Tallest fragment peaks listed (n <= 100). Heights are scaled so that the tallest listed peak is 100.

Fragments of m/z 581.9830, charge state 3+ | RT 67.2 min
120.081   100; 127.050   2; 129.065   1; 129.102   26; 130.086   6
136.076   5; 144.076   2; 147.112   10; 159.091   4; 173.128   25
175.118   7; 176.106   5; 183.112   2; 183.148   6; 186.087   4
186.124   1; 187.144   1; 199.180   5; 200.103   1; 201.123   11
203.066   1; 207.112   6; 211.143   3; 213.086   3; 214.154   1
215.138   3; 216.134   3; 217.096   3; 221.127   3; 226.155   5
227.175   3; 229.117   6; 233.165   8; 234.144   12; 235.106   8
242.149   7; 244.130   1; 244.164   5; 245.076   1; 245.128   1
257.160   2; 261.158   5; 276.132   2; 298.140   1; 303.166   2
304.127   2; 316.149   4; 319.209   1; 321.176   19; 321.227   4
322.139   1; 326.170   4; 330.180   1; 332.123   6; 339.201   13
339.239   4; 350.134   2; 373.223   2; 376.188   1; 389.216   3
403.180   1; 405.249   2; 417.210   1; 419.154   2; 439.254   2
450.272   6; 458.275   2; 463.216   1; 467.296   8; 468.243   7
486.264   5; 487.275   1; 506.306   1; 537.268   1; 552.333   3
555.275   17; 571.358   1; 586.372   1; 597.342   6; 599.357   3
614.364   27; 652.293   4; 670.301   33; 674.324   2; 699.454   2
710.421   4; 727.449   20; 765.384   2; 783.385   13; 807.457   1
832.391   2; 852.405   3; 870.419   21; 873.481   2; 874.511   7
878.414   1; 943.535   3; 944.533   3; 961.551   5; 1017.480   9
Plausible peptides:
- KPLQFLFSLDSFSSK [near certain]
Chemical formula: C83H126N18O23 | Monoisotopic mass: 1742.9243 Da | Mass error: +1.6 ppm | Matched intensity: 84% | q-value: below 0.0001 | Protein's organism: Phaeodactylum tricornutum | Observed mass: 1742.927 Da
Fragment assignments: [(147.112, "y1 +K"), (234.144, "y2 +S"), (321.176, "y3 +S"), (468.243, "y4 +F"), (555.275, "y5 +S"), (670.301, "y6 +D"), (783.385, "y7 +L"), (870.419, "y8 +S"), (1017.480, "y9 +F"), (226.155, "b2 +KP"), (339.239, "b3 +L"), (467.296, "b4 +Q"), (614.364, "b5 +F"), (727.449, "b6 +L"), (874.511, "b7 +F"), (961.551, "b8 +S"), (129.102, "y1-H2O"), (130.086, "y1-NH3"), (216.134, "y2-H2O"), (303.166, "y3-H2O"), (537.268, "y5-H2O"), (652.293, "y6-H2O"), (852.405, "y8-H2O"), (321.227, "b3-H2O"), (450.272, "b4-NH3"), (597.342, "b5-NH3"), (710.421, "b6-NH3"), (943.535, "b8-H2O"), (586.372, "a5"), (699.454, "a6"), (173.128, "int(SL-CO)"), (183.112, "int(SL-H2O)"), (183.148, "int(PL-CO)"), (201.123, "int(SL)"), (203.066, "int(DS)"), (207.112, "int(FS-CO)"), (211.143, "int(PL)"), (214.154, "int(LQ-CO)"), (217.096, "int(FS-H2O)"), (229.117, "int(LD)"), (233.165, "int(FL-CO)"), (235.106, "int(FS)"), (242.149, "int(LQ)"), (261.158, "int(FL)"), (276.132, "int(QF)"), (298.140, "int(SLD-H2O)"), (304.127, "int(SFS-H2O)"), (316.149, "int(SLD)"), (322.139, "int(SFS)"), (332.123, "int(DSF-H2O)"), (339.201, "int(PLQ)"), (350.134, "int(DSF)"), (389.216, "int(LQF)"), (403.180, "int(SLDS)"), (463.216, "int(FSLD)"), (599.357, "int(PLQFL)"), (120.081, "Imm-F"), (944.533, "b8-H2O isotope")]

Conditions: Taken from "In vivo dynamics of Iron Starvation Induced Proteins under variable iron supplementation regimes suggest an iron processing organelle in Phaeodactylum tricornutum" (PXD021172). Sampled organism(s): Phaeodactylum tricornutum. Recorded for this sample: material: cells. Digestion of the proteins employed trypsin. The mass spectrometer used for acquisition was Q Exactive Plus.